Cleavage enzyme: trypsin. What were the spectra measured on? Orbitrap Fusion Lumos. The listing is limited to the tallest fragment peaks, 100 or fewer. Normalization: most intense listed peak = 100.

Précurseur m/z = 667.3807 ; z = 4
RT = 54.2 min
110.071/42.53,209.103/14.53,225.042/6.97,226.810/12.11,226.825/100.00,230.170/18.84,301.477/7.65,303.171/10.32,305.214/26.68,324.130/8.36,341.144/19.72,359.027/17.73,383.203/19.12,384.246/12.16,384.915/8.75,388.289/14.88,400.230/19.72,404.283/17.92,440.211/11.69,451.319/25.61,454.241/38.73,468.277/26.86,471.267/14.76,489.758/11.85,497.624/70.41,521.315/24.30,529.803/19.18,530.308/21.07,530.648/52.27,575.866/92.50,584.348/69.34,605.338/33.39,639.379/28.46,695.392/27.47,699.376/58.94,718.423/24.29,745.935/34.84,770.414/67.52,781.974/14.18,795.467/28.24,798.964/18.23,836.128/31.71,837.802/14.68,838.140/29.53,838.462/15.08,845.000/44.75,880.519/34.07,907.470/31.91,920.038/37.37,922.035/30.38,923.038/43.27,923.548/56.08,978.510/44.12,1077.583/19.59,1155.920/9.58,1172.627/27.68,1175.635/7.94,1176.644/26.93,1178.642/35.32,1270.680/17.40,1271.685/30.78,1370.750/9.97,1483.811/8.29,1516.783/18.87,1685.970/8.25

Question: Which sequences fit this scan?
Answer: {"[TMTpro]-YHIK[TMTpro]PENVVAHADIAPQR": "99%"}

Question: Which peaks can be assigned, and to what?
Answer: Imm-H (110.071); int AH (209.103); cleaved tag (305.214); int HAD (324.130); int PEN (341.144); y3-NH3 (383.203); b4(3+) (384.246); y3 (400.230); int PENV (440.211); y8(2+) (454.241); b1 (468.277); y4 (471.267); y9(2+) (489.758); b7(3+) (497.624); b8(3+) (530.648); b4(2+) (575.866); y5 (584.348); b2 (605.338); y6 (699.376); b3 (718.423); b7(2+) (745.935); y7 (770.414); b8(2+) (795.467); b9(2+) (845.000); b10(2+) (880.519); y8 (907.470); y9 (978.510); y10 (1077.583); y11 (1176.644); y14 (1516.783)

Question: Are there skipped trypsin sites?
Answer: Missed cleavages: none.